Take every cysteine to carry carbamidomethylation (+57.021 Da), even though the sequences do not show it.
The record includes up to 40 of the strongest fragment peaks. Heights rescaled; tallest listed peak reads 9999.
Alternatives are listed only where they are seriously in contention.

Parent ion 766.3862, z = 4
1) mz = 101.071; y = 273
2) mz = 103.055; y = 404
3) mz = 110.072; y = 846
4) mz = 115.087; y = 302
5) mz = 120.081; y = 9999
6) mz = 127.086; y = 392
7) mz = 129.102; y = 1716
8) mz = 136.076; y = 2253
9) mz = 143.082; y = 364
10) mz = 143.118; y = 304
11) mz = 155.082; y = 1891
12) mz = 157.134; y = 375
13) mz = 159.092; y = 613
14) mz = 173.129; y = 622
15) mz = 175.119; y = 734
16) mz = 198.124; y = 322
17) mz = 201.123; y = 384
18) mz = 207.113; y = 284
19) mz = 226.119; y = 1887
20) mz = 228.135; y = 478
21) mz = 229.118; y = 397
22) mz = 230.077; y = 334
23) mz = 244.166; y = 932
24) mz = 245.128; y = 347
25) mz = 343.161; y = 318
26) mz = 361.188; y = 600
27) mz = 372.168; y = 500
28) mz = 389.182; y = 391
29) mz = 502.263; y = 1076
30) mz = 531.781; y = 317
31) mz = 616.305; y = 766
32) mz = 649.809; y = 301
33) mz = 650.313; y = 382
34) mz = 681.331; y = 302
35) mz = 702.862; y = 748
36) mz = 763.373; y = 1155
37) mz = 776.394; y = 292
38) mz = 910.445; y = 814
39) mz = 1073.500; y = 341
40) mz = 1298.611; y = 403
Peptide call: AAFPGLTVGHLDTALNDAPGAYFFNPTER
Chance of being right: 90%
Lower-ranked matches: none found
PTMs: none | Molecular formula: C140H204N36O42 | Precursor error: +7.3 ppm | Explained intensity: 77% | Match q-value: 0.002 | Order not shown by the fragments: F3-A18, P19-A21, P26-E28
Interpreted peaks:
1) mz = 101.071; y = 273; ion = unknown
2) mz = 103.055; y = 404; ion = unknown
3) mz = 110.072; y = 846; ion = immonium H
4) mz = 115.087; y = 302; ion = a2
5) mz = 120.081; y = 9999; ion = immonium F
6) mz = 127.086; y = 392; ion = internal PG-CO
7) mz = 129.102; y = 1716; ion = unknown
8) mz = 136.076; y = 2253; ion = immonium Y
9) mz = 143.082; y = 364; ion = b2
10) mz = 143.118; y = 304; ion = unknown
11) mz = 155.082; y = 1891; ion = internal PG
12) mz = 157.134; y = 375; ion = unknown
13) mz = 159.092; y = 613; ion = unknown
14) mz = 173.129; y = 622; ion = internal TV-CO
15) mz = 175.119; y = 734; ion = y1
16) mz = 198.124; y = 322; ion = unknown
17) mz = 201.123; y = 384; ion = internal TV
18) mz = 207.113; y = 284; ion = unknown
19) mz = 226.119; y = 1887; ion = internal APG
20) mz = 228.135; y = 478; ion = internal LN
21) mz = 229.118; y = 397; ion = internal LD
22) mz = 230.077; y = 334; ion = internal ND
23) mz = 244.166; y = 932; ion = unknown
24) mz = 245.128; y = 347; ion = internal FP
25) mz = 343.161; y = 318; ion = internal LND
26) mz = 361.188; y = 600; ion = unknown
27) mz = 372.168; y = 500; ion = unknown
28) mz = 389.182; y = 391; ion = internal PGAY
29) mz = 502.263; y = 1076; ion = y4
30) mz = 531.781; y = 317; ion = unknown
31) mz = 616.305; y = 766; ion = y5
32) mz = 649.809; y = 301; ion = y11^2+
33) mz = 650.313; y = 382; ion = y11^2+ isotope
34) mz = 681.331; y = 302; ion = unknown
35) mz = 702.862; y = 748; ion = unknown
36) mz = 763.373; y = 1155; ion = y6
37) mz = 776.394; y = 292; ion = unknown
38) mz = 910.445; y = 814; ion = y7
39) mz = 1073.500; y = 341; ion = y8
40) mz = 1298.611; y = 403; ion = y11

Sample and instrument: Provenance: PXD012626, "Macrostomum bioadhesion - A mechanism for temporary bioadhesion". In terms of species, the sample is from Macrostomum lignano. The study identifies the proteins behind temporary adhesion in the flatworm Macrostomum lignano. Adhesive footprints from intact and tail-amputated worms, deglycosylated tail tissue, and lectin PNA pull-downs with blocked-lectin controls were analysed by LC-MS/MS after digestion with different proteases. Experimental condition: strain: DV1. Protease used: trypsin. Data were collected with HCD fragmentation on Q Exactive.